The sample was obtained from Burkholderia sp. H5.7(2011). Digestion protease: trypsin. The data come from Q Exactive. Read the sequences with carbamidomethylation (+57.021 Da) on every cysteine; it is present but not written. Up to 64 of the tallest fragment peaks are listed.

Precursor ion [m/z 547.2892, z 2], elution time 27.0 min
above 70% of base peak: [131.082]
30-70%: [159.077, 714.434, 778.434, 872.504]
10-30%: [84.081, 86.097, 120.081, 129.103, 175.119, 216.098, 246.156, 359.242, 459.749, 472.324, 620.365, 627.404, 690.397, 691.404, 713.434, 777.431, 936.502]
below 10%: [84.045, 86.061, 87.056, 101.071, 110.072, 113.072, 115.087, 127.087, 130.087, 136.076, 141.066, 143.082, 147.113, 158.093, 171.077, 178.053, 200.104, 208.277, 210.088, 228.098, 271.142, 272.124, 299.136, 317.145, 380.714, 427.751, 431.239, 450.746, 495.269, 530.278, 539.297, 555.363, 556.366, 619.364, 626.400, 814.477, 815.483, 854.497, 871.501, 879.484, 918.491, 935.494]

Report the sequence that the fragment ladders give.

The precursor at m/z 547.2892, charge 2+, has a neutral mass of 1092.564 Da.

y ladder, read from the C-terminal end, beginning with water plus a proton (19.018):
y1 175.119: +156.101 = R
y2 246.156: +71.037 = A
y3 359.242: +113.086 = L/I
y4 472.324: +113.082 = L/I
y5 619.364: +147.040 = M(+15.99)
y6 690.397: +71.033 = A
y7 777.431: +87.034 = S
y9 935.494: +158.063 = a gap, perhaps A + S, or G + T
Difference between MH+ and the last y ion: 158.08 = a gap, perhaps A + S, or G + T

The b-ion series, read from the N-terminus, with a start of 1.007 (one proton):
b2 159.077: +158.070 = a gap, perhaps A + S, or G + T
b3 216.098: +57.021 = G
b4 317.145: +101.047 = T

The steps fix [gap 158.070]GTSAM[+15.9949]LLAR, where a mass stands for residues that they leave open. Mass does not tell L from I, so L stands for either.

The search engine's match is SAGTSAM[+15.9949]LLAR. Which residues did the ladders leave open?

SA weighs 158.069, for the gap of 158.070.
The whole peptide comes to 1092.560 Da, against 1092.564 measured.

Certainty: very strong
Peak identities: {"86.097": "immonium L/I", "131.082": "a2", "141.066": "b2-H2O", "158.093": "y1-NH3", "159.077": "b2", "175.119": "y1", "216.098": "b3", "246.156": "y2", "299.136": "b4-H2O", "317.145": "b4", "359.242": "y3", "472.324": "y4", "555.363": "y5-CH4SO", "619.364": "y5", "626.400": "y6-CH4SO", "690.397": "y6", "713.434": "y7-CH4SO", "777.431": "y7", "814.477": "y8-CH4SO", "871.501": "y9-CH4SO", "935.494": "y9"}